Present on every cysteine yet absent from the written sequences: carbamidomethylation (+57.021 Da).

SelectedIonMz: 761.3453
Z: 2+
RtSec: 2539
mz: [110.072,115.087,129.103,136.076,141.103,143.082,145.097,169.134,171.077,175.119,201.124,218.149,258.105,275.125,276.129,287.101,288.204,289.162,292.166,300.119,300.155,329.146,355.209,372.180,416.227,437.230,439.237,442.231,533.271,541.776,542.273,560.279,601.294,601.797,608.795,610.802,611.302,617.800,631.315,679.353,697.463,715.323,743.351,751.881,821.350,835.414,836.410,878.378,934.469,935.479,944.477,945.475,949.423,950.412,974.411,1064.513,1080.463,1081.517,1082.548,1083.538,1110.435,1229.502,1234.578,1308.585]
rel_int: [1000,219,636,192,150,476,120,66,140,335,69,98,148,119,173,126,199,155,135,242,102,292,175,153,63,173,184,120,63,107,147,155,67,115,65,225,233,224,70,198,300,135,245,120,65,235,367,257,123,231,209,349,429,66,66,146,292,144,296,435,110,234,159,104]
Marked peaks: 218.149 is y2 +AK, 355.209 is y3 +H, 715.323 is y6 +CEA, 878.378 is y7 +Y, 949.423 is y8 +A, 1080.463 is y9 +M, 1308.585 is y11 +DL, 143.082 is b2 +AA, 329.146 is b4 +AD, 442.231 is b5 +L, 129.103 is y1-H2O, 201.124 is y2-NH3, 115.087 is a2, 300.155 is int ADL, 110.072 is imm. H, 136.076 is imm. Y
Proposed peptide: AAADLMAYCEAHAK
Probability: 0.99
Modified residues: only the fixed ones | Molecular formula: C64H100N18O21S2 | Calculated mass: 1520.6752 Da | Precursor mass error: +0.6 ppm | Matched intensity: 36% | Bonds covered: 9 of 13 | From protein: Guanine nucleotide-binding protein G(I)/G(S)/G(O) subunit gamma-2 (GNG2, P59768) | Protein's organism: Homo sapiens

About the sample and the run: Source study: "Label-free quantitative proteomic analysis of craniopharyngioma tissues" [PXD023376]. Material from Homo sapiens was analysed. Experimental condition: material: tumor tissue; clinical group: papillary craniopharyngioma. Digestion: trypsin. Fragmentation: HCD; instrument: Q Exactive Plus.